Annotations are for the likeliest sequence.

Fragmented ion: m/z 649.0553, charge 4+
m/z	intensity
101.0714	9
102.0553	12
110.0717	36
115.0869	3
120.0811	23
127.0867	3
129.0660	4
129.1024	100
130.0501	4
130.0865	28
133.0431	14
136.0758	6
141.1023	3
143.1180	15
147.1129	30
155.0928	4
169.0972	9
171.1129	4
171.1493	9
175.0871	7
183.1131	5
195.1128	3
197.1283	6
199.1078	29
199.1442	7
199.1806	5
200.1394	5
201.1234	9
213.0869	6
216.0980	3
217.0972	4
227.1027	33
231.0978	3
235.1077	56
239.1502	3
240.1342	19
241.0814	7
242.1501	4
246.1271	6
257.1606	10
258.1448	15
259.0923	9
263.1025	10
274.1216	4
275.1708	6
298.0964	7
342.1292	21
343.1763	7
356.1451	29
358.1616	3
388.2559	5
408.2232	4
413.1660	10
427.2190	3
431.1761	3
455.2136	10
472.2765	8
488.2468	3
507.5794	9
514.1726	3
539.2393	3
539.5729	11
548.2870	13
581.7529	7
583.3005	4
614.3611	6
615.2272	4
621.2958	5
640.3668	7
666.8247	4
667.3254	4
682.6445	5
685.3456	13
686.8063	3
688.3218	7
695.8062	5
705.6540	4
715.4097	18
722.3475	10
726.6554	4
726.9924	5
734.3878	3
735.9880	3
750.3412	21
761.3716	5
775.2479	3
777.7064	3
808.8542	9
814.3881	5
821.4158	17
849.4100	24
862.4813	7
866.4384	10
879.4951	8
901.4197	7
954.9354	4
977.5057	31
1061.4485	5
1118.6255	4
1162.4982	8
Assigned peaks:
mz,ion
147.11,y1 +K
275.17,y2 +Q
388.26,y3 +L
548.29,y4 +C(+57.02)
685.35,y5 +H
343.18,y5++
814.39,y6 +E
901.42,y7 +S
1061.45,y8 +C(+57.02)
1162.50,y9 +T
581.75,y9++
695.81,y11++ +EV
808.85,y13++ +PE
539.57,y13+++
777.71,y19+++
263.10,b2 +DF
621.30,b5 +TTR
750.34,b6 +E
849.41,b7 +V
977.51,b8 +K
666.82,b11++ +PEE
954.94,b16++
682.64,b17+++ +H
735.99,b18+++ +C(+57.02)
129.10,y1-H2O
130.09,y1-NH3
257.16,y2-H2O
258.14,y2-NH3
686.81,y11-H2O++
235.11,a2
722.35,a6
821.42,a7
356.15,int(PEE)
358.16,int(EEV)
455.21,int(PEEV)
488.25,int(TTRE)
514.17,int(C(+57.02)SEH)
539.24,int(HC(+57.02)LQ)
101.07,immonium Q
102.06,immonium E
110.07,immonium H
120.08,immonium F
133.04,immonium C(cam)
667.33,b11++ 13C
Best hit: DFTTREVKPEEVTC(+57.02)SEHC(+57.02)LQK 0.99
Molecular formula: C108H173N31O39S2
Monoisotopic mass: 2592.1948 Da
Precursor mass error: -1.1 ppm
Matched intensity: 61%
Organism: Mus musculus
Measured neutral mass: 2592.192 Da

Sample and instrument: The sample was prepared from Mus musculus. Experimental condition: fraction: SAX fraction pH 11. Enzyme: trypsin. Acquired with HCD fragmentation.